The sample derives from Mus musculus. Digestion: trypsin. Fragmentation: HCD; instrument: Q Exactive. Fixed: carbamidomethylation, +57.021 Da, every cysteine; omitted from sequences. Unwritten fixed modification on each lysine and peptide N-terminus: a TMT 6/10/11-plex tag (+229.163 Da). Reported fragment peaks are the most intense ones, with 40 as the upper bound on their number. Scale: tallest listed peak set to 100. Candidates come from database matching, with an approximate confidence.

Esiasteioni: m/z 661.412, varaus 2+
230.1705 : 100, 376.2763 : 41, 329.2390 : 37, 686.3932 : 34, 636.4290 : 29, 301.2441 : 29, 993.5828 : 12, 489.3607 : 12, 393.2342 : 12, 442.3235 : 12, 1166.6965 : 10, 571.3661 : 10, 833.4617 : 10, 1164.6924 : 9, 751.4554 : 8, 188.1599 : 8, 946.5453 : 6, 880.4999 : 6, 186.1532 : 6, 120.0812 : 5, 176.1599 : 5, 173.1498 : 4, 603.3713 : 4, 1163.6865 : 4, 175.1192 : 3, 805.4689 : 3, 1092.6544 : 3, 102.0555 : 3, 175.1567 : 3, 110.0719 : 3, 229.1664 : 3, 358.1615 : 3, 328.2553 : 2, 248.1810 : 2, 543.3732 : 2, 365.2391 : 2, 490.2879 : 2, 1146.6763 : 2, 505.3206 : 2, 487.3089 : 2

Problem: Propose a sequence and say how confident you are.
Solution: {"VLEDFLK": "99%"}

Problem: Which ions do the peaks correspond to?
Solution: 102.0555 (Imm-E); 120.0812 (Imm-F); 230.1705 (tag ion); 301.2441 (a1); 329.2390 (b1); 358.1615 (internal LED); 376.2763 (y1); 442.3235 (b2); 489.3607 (y2); 543.3732 (a3); 571.3661 (b3); 636.4290 (y3); 686.3932 (b4); 751.4554 (y4); 805.4689 (a5); 833.4617 (b5); 880.4999 (y5); 946.5453 (b6); 993.5828 (y6)

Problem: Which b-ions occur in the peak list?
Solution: b1, b2, b3, b4, b5 and b6.